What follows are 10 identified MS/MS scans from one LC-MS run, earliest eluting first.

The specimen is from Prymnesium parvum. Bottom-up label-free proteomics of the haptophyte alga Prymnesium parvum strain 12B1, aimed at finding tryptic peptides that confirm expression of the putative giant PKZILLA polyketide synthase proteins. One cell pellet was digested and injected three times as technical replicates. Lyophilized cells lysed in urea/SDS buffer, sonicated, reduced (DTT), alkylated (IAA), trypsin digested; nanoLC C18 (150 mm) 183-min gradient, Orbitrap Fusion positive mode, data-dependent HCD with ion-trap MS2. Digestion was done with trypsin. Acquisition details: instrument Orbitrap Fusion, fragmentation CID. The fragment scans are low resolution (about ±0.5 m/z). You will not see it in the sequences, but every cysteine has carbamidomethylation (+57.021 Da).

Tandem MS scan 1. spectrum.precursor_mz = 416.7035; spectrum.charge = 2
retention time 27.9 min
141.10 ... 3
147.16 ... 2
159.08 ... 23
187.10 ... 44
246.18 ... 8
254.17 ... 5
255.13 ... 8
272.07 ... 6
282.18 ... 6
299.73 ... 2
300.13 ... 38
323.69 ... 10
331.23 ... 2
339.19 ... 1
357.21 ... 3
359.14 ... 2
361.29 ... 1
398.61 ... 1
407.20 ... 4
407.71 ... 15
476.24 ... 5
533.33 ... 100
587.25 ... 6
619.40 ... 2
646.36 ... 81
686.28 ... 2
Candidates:
  DALGDDVK: 99%
Mass error: -6.0 ppm; Cleavages seen: 6 of 7; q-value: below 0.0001; From protein: plastoquinol--plastocyanin reductase (AB1Y20_010251, A0AB34K3G1); Taxon: Prymnesium parvum
Assignments: y5+ = 533.33, y6+ = 646.36, b2+ = 187.10, b3+ = 300.13, a2+ = 159.08, p-H2O++ = 407.71, y6++ = 323.69, y2+ = 246.18, b3-H2O+ = 282.18, b6+ = 587.25, a3+ = 272.07, y4+ = 476.24, b4+ = 357.21, y1+ = 147.16, b7+ = 686.28, y3+ = 361.29, b4-H2O+ = 339.19

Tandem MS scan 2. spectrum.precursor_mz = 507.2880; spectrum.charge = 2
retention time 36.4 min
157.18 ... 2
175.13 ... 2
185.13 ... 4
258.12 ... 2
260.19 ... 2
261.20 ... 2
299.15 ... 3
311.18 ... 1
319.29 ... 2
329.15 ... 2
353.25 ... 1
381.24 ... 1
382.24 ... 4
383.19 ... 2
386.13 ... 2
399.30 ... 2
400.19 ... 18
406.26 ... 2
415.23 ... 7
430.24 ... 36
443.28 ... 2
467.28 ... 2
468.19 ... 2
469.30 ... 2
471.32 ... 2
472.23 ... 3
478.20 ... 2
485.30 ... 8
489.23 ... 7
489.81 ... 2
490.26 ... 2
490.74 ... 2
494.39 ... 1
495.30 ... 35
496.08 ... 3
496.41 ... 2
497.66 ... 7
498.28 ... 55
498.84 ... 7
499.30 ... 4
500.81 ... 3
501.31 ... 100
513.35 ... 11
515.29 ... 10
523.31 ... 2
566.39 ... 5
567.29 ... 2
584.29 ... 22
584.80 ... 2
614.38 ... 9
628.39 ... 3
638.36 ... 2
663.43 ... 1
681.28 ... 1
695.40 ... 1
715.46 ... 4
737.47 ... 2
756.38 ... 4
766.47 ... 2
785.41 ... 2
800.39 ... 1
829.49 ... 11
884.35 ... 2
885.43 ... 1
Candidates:
  AINTLAPASR: 99%
Mass error: -5.0 ppm; Cleavages seen: 5 of 9; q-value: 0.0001; From protein: RNA helicase (AB1Y20_004326, A0AB34IXT6); Taxon: Prymnesium parvum
Assignments: y5+ = 501.31, p-H2O++ = 498.28, y4+ = 430.24, b5-H2O+ = 495.30, b6+ = 584.29, b4+ = 400.19, b5+ = 513.35, y8+ = 829.49, y6+ = 614.38, a5+ = 485.30, y8++ = 415.23, b6-H2O+ = 566.39, b2+ = 185.13, b4-H2O+ = 382.24, y7+ = 715.46, b3+ = 299.15

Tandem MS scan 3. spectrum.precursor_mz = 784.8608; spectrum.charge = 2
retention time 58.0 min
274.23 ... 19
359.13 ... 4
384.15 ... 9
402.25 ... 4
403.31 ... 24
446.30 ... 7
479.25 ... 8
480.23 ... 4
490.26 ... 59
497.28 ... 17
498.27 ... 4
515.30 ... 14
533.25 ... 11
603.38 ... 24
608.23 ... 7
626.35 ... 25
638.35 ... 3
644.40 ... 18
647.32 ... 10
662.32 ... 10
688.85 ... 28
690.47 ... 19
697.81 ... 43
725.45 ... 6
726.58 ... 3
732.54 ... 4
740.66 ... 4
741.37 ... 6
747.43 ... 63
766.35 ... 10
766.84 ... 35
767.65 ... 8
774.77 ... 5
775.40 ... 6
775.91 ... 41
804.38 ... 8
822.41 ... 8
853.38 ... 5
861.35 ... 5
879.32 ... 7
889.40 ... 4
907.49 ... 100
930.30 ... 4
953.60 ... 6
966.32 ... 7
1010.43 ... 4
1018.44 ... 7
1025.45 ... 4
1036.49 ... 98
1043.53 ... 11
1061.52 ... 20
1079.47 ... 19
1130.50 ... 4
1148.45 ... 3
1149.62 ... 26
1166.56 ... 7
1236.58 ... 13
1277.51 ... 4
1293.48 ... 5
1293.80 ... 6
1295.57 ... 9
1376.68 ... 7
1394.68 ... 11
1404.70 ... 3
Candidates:
  SSTGSLECGSLSEVR: 99%
Mass error: -4.9 ppm; Cleavages seen: 13 of 14; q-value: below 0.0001; From protein: Uncharacterized protein (AB1Y20_020110, A0AB34JU89); Taxon: Prymnesium parvum
Assignments: y8+ = 907.49, y9+ = 1036.49, y7+ = 747.43, y4+ = 490.26, y13++ = 697.81, p-H2O++ = 775.91, y13-H2O++ = 688.85, y10+ = 1149.62, y5+ = 603.38, y3+ = 403.31, b11-H2O+ = 1061.52, y2+ = 274.23, y6+ = 690.47, b11+ = 1079.47, b7-H2O+ = 644.40, b6-H2O+ = 515.30, y11+ = 1236.58, b6+ = 533.25, y13+ or b14+ = 1394.68, y12++ = 647.32, b7+ = 662.32, b13+ = 1295.57, b8-H2O+ = 804.38, b8+ = 822.41, b12+ = 1166.56, y9-H2O+ = 1018.44, b10+ = 966.32, b9+ = 879.32, y14++ = 741.37, b9-H2O+ = 861.35, y8-H2O+ = 889.40, b5-H2O+ = 402.25, b13-H2O+ = 1277.51, b12-H2O+ = 1148.45, y12-H2O++ = 638.35

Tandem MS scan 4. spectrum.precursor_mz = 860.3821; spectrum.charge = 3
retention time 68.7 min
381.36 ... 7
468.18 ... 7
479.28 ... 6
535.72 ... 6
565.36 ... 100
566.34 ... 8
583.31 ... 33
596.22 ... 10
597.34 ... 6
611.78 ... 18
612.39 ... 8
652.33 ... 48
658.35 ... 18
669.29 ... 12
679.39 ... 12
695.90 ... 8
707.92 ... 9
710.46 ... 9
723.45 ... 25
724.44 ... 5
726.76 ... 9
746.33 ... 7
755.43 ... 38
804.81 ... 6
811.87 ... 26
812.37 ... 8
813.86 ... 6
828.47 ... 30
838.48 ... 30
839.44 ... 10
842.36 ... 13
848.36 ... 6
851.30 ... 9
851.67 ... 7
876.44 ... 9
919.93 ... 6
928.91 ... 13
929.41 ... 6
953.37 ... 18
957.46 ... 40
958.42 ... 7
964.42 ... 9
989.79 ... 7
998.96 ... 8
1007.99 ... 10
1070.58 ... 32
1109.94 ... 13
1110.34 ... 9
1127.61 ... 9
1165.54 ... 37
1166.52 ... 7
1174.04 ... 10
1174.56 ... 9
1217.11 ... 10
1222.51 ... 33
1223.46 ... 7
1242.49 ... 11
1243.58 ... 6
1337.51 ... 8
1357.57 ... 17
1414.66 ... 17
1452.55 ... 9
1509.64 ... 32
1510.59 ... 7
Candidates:
  TMKPAEGIEIGDDGPDDDASPSYAK: 99%
Mass error: -5.3 ppm; Cleavages seen: 18 of 24; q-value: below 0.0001; From protein: Formin-like protein (AB1Y20_000433, A0AB34K8I5); Taxon: Prymnesium parvum
Assignments: y5+ = 565.36, y6+ = 652.33, b9+ = 957.46, y15++ = 755.43, y11+ = 1165.54, y12+ = 1222.51, y11++ = 583.31, y15+ = 1509.64, b10+ = 1070.58, b8+ = 828.47, y8+ = 838.48, y16++ = 811.87, y7+ = 723.45, b6+ = 658.35, y9+ = 953.37, y12++ = 611.78, b14+ = 1414.66, b13+ = 1357.57, b18++ = 928.91, y22++ = 1109.94, y13++ = 669.29, b13++ = 679.39, b12+ = 1242.49, b20++ = 1007.99, b24++ = 1217.11, y23++ = 1174.04, y8+ iso1 = 839.44, b19++ = 964.42, y14++ = 726.76, y17++ = 876.44, b14++ = 707.92, b11+ = 1127.61, y14+ = 1452.55, y13+ = 1337.51, b20-H2O++ = 998.96, y5+ iso1 = 566.34, y12+ iso1 = 1223.46, y15-H2O++ = 746.33, y4+ = 468.18, y11+ iso1 = 1166.52, y3+ = 381.36, y15+ iso1 = 1510.59, b9+ iso1 = 958.42, b16++ = 813.86, b12+ iso1 = 1243.58, b18-H2O++ = 919.93, b10++ = 535.72, b9++ = 479.28, b16-H2O++ = 804.81, y7+ iso1 = 724.44

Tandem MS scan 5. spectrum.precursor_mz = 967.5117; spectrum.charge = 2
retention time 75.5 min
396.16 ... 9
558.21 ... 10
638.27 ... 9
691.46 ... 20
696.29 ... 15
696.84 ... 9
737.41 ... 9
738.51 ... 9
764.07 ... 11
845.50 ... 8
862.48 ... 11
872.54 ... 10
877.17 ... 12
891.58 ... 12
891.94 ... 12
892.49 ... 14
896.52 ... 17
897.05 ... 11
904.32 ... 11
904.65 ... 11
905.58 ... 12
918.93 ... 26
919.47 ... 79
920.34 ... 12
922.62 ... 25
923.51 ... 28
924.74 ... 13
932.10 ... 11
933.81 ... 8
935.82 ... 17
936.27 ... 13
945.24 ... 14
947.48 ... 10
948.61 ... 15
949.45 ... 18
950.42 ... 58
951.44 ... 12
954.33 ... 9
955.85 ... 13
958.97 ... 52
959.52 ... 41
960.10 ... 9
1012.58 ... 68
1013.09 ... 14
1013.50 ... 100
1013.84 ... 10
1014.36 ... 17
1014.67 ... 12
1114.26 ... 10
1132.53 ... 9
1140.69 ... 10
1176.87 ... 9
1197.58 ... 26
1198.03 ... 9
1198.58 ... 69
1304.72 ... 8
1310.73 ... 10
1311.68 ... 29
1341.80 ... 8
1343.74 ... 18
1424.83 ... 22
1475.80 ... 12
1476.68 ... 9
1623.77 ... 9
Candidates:
  VPANEIIGQPSGNVFVHR: 90%
Mass error: -4.2 ppm; Cleavages seen: 5 of 17; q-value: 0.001; From protein: Carbonic anhydrase (AB1Y20_018854, A0AB34JPN4); Taxon: Prymnesium parvum
Assignments: y9+ = 1012.58, p-H2O++ = 958.97, y11+ = 1197.58, b9+ = 922.62, b9-NH3+ = 905.58, b9-H2O+ = 904.65, y12+ = 1310.73, y10+ = 1140.69, y4+ = 558.21, b7+ = 737.41

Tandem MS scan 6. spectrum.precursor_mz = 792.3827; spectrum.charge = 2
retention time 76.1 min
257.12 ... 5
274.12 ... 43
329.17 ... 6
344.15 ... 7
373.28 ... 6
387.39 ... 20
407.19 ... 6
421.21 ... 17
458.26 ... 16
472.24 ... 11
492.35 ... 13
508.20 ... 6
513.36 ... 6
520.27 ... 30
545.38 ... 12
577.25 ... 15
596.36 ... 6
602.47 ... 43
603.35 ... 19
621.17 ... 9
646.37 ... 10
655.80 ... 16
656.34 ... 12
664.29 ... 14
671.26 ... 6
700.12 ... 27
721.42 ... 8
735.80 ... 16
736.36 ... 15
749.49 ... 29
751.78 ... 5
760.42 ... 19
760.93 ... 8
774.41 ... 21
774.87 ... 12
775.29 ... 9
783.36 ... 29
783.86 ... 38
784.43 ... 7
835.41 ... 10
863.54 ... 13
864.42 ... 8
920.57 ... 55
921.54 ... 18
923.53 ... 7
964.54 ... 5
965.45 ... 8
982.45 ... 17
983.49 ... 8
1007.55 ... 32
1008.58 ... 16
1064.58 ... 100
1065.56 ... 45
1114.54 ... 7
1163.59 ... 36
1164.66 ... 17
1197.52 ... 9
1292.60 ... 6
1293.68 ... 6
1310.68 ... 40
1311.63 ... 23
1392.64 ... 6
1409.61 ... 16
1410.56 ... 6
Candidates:
  ICM(ox)VGSGNFGSALVR: 99%
Mass error: -5.5 ppm; Cleavages seen: 13 of 14; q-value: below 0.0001; From protein: Glycerol-3-phosphate dehydrogenase [NAD(+)] (AB1Y20_005393, A0AB34J407); Taxon: Prymnesium parvum
Assignments: y11+ = 1064.58, y9+ = 920.57, y11+ iso1 = 1065.56, y6+ = 602.47, b2+ = 274.12, y13+ = 1310.68, y12+ = 1163.59, y10+ = 1007.55, b4+ = 520.27, p-H2O++ = 783.36, y7+ = 749.49, y13+ iso1 = 1311.63, y3+ = 387.39, y6+ iso1 = 603.35, y9+ iso1 = 921.54, b3+ = 421.21, y12+ iso1 = 1164.66, b9+ = 982.45, y14++ = 735.80, y13++ = 655.80, y4+ = 458.26, y10+ iso1 = 1008.58, b14+ = 1409.61, b5+ = 577.25, b6+ = 664.29, a4+ = 492.35, y8+ = 863.54, y5+ = 545.38, b8+ = 835.41, b6-H2O+ = 646.37, b12+ = 1197.52, b9+ iso1 = 983.49, b9-NH3+ = 965.45, b7+ = 721.42, y8+ iso1 = 864.42, b14-NH3+ = 1392.64, b14+ iso1 = 1410.56, b9-H2O+ = 964.54

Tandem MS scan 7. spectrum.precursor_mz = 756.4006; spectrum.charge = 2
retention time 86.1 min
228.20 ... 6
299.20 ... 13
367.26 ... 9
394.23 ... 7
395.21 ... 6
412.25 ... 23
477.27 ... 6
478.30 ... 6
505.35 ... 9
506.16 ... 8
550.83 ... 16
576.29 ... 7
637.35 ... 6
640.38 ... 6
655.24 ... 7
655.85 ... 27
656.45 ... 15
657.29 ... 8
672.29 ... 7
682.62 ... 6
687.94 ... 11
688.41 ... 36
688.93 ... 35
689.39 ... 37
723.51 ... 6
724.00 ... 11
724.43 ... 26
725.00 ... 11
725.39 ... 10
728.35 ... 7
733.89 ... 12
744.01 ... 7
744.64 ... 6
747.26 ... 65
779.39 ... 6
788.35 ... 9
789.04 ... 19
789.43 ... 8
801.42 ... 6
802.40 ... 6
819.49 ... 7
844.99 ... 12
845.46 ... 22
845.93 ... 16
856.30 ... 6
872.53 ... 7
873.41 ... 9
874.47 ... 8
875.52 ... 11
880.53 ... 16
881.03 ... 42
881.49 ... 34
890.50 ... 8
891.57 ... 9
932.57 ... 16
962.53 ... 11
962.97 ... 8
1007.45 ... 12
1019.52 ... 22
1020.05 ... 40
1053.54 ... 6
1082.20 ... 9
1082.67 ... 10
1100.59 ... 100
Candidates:
  QLGIPAGPPVCGAFK: 90%
Mass error: -6.6 ppm; Cleavages seen: 4 of 14; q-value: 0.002; From protein: Uncharacterized protein (AB1Y20_007605, A0AB34IVV2); Taxon: Prymnesium parvum
Assignments: y11+ = 1100.59, p-H2O++ = 747.26, b4+ = 412.25, y11++ = 550.83, y9+ = 932.57, b3+ = 299.20, y8+ = 875.52, b4-H2O+ = 394.23, b7+ = 637.35

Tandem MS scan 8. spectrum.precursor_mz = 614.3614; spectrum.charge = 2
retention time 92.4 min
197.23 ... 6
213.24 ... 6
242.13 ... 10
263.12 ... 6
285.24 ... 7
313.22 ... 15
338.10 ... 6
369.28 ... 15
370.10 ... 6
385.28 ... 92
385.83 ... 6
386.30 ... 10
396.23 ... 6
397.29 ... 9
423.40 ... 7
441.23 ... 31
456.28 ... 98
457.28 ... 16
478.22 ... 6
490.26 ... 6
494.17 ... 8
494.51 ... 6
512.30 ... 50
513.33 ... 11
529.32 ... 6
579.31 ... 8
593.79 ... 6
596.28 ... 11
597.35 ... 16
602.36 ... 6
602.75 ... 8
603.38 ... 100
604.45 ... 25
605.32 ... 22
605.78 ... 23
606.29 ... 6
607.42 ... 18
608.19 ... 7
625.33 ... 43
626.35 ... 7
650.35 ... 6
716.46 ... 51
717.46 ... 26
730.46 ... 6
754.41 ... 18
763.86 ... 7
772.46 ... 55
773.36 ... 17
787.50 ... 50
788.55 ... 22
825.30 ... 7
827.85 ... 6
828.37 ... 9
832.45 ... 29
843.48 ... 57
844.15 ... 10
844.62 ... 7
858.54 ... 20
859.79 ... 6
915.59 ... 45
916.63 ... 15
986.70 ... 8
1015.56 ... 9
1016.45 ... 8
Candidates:
  LGAAGAALFAPLR: 99%
Mass error: -4.3 ppm; Cleavages seen: 9 of 12; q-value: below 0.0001; From protein: Mono(ADP-ribosyl)transferase (AB1Y20_022418, A0AB34JHW2); Taxon: Prymnesium parvum
Assignments: y5+ = 603.38, y4+ = 456.28, y3+ = 385.28, b10+ = 843.48, b9+ = 772.46, y6+ = 716.46, y7+ = 787.50, b7+ = 512.30, y9+ = 915.59, b8+ = 625.33, b6+ = 441.23, y6+ iso1 = 717.46, y5+ iso1 = 604.45, y7+ iso1 = 788.55, y8+ = 858.54, b8-H2O+ = 607.42, b9-H2O+ = 754.41, b9+ iso1 = 773.36, a8+ = 597.35, y4+ iso1 = 457.28, b4+ = 313.22, y9+ iso1 = 916.63, b7+ iso1 = 513.33, b3+ = 242.13, y10+ = 986.70, a4+ = 285.24, b8+ iso1 = 626.35, y11++ = 529.32

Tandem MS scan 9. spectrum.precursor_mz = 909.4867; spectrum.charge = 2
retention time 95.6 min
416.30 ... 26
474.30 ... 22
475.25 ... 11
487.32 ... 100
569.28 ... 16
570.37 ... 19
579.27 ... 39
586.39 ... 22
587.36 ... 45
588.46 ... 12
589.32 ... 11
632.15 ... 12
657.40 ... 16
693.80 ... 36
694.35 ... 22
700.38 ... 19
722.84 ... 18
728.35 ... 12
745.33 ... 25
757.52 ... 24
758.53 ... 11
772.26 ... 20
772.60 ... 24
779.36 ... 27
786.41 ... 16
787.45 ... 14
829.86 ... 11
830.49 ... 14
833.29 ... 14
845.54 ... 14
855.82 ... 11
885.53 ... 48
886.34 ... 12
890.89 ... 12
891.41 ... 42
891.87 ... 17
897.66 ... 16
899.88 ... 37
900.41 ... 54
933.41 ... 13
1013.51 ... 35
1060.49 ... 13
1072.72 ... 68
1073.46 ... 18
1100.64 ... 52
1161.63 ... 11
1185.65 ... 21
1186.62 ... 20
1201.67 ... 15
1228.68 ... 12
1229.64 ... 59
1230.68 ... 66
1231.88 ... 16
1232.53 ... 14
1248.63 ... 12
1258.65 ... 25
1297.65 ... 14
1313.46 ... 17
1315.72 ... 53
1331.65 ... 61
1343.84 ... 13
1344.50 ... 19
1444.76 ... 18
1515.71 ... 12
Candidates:
  LFIEGGTSQLDAVALQR: 99%
Mass error: -5.2 ppm; Cleavages seen: 14 of 16; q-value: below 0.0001; From protein: Peptidase M16C associated domain-containing protein (AB1Y20_010073, A0AB34K3E1); Taxon: Prymnesium parvum
Assignments: y4+ = 487.32, b13+ = 1331.65, p-H2O++ = 900.41, y13+ = 1315.72, y10+ = 1100.64, y8+ = 885.53, y9+ = 1013.51, y15++ = 779.36, y3+ = 416.30, y12+ = 1258.65, y7+ = 772.60, y5+ = 586.39, b7-H2O+ = 700.38, y14+ = 1444.76, y14++ = 722.84, y6+ = 657.40, y11+ = 1201.67, b12+ = 1232.53, b9+ = 933.41, y8+ iso1 = 886.34, b15+ = 1515.71, b11+ = 1161.63

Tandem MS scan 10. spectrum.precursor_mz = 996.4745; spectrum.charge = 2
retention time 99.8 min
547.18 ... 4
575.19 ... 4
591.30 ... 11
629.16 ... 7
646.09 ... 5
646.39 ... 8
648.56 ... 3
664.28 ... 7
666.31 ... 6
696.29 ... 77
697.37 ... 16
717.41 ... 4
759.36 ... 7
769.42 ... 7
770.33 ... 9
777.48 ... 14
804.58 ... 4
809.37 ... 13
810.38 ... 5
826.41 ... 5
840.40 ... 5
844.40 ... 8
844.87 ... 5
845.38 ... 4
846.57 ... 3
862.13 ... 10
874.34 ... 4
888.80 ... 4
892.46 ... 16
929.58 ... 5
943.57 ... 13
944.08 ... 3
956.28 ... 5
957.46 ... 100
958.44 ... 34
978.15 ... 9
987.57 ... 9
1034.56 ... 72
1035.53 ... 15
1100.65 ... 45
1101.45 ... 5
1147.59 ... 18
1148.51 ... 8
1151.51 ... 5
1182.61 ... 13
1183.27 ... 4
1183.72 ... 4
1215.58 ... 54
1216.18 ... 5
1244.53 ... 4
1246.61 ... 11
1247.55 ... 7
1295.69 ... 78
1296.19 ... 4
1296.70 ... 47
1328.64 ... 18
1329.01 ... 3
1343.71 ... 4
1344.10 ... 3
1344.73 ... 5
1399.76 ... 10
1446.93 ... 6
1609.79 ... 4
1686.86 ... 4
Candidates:
  SWGDFAIDPAQSDASVVAR: 90%
Mass error: -2.0 ppm; Cleavages seen: 6 of 18; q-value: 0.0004; From protein: Phospholipid/glycerol acyltransferase domain-containing protein (AB1Y20_010140, A0AB34K5Z3); Taxon: Prymnesium parvum
Assignments: y12+ = 1215.58, y11+ = 1100.65, y13+ = 1328.64, b8+ = 892.46, b7+ = 777.48, y14+ = 1399.76, p-H2O++ = 987.57, b6-H2O+ = 646.39, b6+ = 664.28, b7-H2O+ = 759.36, y7+ = 717.41, b8-H2O+ = 874.34, b5-H2O+ = 575.19, y8+ = 804.58